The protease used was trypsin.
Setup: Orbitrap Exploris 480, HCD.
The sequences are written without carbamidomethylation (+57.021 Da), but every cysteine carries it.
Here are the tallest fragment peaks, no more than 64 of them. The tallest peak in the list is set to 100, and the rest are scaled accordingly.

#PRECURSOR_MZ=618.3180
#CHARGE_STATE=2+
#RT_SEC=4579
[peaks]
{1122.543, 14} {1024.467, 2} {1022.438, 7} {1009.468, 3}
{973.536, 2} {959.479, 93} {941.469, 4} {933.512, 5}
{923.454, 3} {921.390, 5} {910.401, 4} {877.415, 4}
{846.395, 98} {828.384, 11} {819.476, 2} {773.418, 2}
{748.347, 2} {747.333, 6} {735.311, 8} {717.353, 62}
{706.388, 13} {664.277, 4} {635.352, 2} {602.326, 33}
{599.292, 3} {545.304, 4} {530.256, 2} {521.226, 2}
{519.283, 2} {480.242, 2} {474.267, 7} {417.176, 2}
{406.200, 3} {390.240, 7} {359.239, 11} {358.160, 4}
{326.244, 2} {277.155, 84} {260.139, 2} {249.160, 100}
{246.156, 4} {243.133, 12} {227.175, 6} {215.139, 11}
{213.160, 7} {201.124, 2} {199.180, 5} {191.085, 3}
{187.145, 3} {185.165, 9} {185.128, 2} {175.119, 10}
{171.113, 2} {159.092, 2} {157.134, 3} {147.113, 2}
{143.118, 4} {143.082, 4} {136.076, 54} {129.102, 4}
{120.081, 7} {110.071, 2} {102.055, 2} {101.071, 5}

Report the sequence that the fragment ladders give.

The precursor m/z of 618.3180 at charge 2+ translates to a neutral mass of 1234.621 Da.

y series, C-terminal end first, starting from the mass of water plus a proton (19.018):
y1 175.119: +156.101 = R
y2 246.156: +71.037 = A
y3 359.239: +113.083 = L/I
y4 474.267: +115.028 = D
y5 545.304: +71.037 = A
y6 602.326: +57.022 = G
y7 717.353: +115.027 = D
y8 846.395: +129.042 = E
y9 959.479: +113.084 = L/I
y10 1122.543: +163.064 = Y
How far from the last y ion to MH+? 113.09 = L/I

Reading the b ions from the N-terminus, with a proton (1.007) as the start:
b2 277.155: +276.148 = a mass that would fit L/I + Y
b3 390.240: +113.085 = L/I
b4 519.283: +129.043 = E

matched_peptide = LYIEDGADIAR; calculated_mass = 1234.619 Da. The steps do not tell L from I, so the letters chosen there are not shown by the ladders.

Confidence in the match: confident, 99%
Ions assigned:
  102.055 imm(E)
  136.076 imm(Y)
  157.134 int(IA-CO)
  175.119 y1
  185.128 int(IA)
  215.139 int(IE-CO)
  243.133 int(IE)
  246.156 y2
  249.160 a2
  277.155 b2
  358.160 int(IED)
  359.239 y3
  390.240 b3
  406.200 int(YIE)
  474.267 y4
  480.242 y9²⁺
  519.283 b4
  521.226 int(YIED)
  545.304 y5
  602.326 y6
  717.353 y7
  828.384 y8-H2O
  846.395 y8
  941.469 y9-H2O
  959.479 y9
  1122.543 y10
Another precursor seems to contribute: VLTWAMENDR/2 at m/z 617.80, with b2 213.160, y5 664.277, y6 735.311, y7 921.390, y8 1022.438